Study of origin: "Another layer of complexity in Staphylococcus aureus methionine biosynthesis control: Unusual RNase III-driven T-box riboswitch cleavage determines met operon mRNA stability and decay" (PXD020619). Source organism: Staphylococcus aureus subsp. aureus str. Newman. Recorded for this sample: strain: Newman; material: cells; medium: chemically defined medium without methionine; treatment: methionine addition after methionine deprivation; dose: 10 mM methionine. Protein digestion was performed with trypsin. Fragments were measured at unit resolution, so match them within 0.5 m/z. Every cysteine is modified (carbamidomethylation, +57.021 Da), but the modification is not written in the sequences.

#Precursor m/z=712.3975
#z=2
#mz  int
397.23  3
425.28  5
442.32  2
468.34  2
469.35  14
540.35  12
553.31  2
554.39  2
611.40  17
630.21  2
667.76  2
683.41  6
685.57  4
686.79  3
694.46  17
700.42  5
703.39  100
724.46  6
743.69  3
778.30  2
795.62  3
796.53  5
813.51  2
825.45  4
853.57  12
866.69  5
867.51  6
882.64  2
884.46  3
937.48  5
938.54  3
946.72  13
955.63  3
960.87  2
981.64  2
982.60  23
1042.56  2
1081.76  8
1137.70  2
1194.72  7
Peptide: QTLVEEIAASINK(+8.01) [99%]
Modifications: a heavy SILAC label on K13
Molecular formula: C55[13C]6H106N14[15N]2O22
Theoretical neutral mass: 1422.7810 Da
Precursor mass error: -0.4 ppm
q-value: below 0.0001
Protein's organism: Staphylococcus aureus
Measured neutral mass: 1422.780 Da
Stretches of unproven order: Q1-T2, I11-K13
Peak assignments: 703.39 = parent-H2O++, 982.60 = y9, 611.40 = y6, 469.35 = y4, 540.35 = y5, 853.57 = y8, 1081.76 = y10, 1194.72 = y11, 724.46 = y7, 867.51 = b8-NH3, 683.41 = b6-NH3, 796.53 = b7-NH3, 700.42 = b6, 937.48 = b9-H2O, 425.28 = b4-NH3, 955.63 = b9, 795.62 = b7-H2O, 884.46 = b8, 554.39 = b5-NH3, 813.51 = b7, 553.31 = b5-H2O, 1137.70 = b11-H2O, 442.32 = b4, 1042.56 = b10